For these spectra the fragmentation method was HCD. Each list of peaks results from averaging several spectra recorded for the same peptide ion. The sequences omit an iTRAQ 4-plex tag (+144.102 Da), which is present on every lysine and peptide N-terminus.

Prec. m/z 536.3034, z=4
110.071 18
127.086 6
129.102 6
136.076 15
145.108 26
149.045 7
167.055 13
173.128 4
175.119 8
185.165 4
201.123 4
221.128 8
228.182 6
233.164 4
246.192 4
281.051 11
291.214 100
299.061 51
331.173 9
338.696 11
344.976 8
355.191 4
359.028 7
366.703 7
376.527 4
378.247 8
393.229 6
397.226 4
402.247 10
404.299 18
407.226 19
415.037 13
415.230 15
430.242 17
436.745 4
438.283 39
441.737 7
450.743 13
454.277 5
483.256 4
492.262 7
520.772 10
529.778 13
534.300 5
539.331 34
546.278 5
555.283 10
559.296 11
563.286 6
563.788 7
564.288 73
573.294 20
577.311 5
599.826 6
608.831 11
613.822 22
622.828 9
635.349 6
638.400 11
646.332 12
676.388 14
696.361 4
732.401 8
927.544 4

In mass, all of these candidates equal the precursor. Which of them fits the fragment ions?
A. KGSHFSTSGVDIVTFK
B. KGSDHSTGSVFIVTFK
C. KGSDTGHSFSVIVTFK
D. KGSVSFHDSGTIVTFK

B: KGSDHSTGSVFIVTFK.

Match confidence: very strong
What each peak is: 110.071 is immonium H; 145.108 is intact tag; 173.128 is int. VT-CO; 201.123 is int. VT; 291.214 is y1; 338.696 is b4^2; 407.226 is b5^2; 438.283 is y2; 441.737 is b6-H2O^2; 450.743 is b6^2; 492.262 is b7-H2O^2; 520.772 is b8-H2O^2; 529.778 is b8^2; 539.331 is y3; 564.288 is b9-H2O^2; 573.294 is b9^2; 613.822 is b10-H2O^2; 622.828 is b10^2; 638.400 is y4; 676.388 is b4; 696.361 is b11^2